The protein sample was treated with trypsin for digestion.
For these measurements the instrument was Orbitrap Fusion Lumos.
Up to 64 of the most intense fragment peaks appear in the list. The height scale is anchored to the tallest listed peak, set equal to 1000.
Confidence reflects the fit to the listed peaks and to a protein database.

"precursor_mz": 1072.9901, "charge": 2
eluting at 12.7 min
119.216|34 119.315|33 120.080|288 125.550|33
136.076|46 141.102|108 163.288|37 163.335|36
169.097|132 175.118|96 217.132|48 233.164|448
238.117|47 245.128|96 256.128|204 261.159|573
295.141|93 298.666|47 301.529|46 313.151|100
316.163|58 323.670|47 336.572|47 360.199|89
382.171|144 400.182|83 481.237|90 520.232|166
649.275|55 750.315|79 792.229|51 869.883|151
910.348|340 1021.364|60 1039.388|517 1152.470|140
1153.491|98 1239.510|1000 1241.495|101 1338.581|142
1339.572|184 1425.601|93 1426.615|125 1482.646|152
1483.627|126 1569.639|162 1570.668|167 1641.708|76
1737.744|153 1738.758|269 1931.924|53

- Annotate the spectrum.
  175.118 = y1, 360.199 = y3, 520.232 = y4, 649.275 = y5, 750.315 = y6, 910.348 = y7, 1039.388 = y8, 1152.470 = y9, 1239.510 = y10, 1338.581 = y11, 1425.601 = y12, 1482.646 = y13, 1569.639 = y14, 1737.744 = y16, 261.159 = b2, 1021.364 = y8-H2O, 233.164 = a2, 141.102 = internal PA-CO, 169.097 = internal PA, 217.132 = internal FP-CO, 238.117 = internal PAS-H2O, 245.128 = internal FP, 256.128 = internal PAS, 295.141 = internal FF, 313.151 = internal PASG, 316.163 = internal FPA, 400.182 = internal PASGS, 120.080 = imm F, 1426.615 = y12 M+1, 1738.758 = y16 M+1

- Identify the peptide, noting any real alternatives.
  LFFPASGSVSIEC[Carbamidomethyl]TEC[Carbamidomethyl]GQR
Posterior probability: 99%

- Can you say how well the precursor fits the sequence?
  The error is -0.5 ppm relative to the theoretical m/z of 1072.9906.

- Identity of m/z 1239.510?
  What appears at m/z 1239.510 is y10, namely the last 10 residues (SIECTECGQR), charge 1+.